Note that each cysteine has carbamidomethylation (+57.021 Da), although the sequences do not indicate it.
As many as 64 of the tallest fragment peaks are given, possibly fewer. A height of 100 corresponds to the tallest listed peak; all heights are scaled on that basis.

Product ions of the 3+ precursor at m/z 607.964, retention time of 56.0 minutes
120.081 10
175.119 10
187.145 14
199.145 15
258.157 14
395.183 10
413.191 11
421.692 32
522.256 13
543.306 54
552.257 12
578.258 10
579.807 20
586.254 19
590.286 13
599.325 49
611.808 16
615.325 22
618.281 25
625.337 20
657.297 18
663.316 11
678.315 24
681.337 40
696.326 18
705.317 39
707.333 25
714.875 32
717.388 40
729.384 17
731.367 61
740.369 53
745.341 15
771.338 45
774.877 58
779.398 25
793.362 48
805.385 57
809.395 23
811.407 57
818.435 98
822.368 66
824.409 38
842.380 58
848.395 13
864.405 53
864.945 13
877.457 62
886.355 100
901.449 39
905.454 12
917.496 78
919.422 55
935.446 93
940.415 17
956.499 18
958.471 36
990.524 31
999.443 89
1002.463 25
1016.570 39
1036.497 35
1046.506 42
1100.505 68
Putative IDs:
1) NQTHAPSGAFADELHAR - high
Chemical formula: C77H116N26O26
Monoisotopic mass: 1820.8554 Da
Explained intensity: 13%
Source protein: BOS complex subunit NCLN (BN1205_024450, A0A0F7UX60)
Protein positions: 602-618
Neutral mass: 1820.870 Da
Peak assignments: 175.119 y1, 625.337 y5, 740.369 y6, 811.407 y7, 958.471 y8, 552.257 b5, 793.362 b8, 864.405 b9, 120.081 Imm-F

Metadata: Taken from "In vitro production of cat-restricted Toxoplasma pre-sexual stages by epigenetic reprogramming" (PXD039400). The study's record names Homo sapiens and Toxoplasma gondii RH. The digestion used trypsin. Instrument | Q Exactive HF.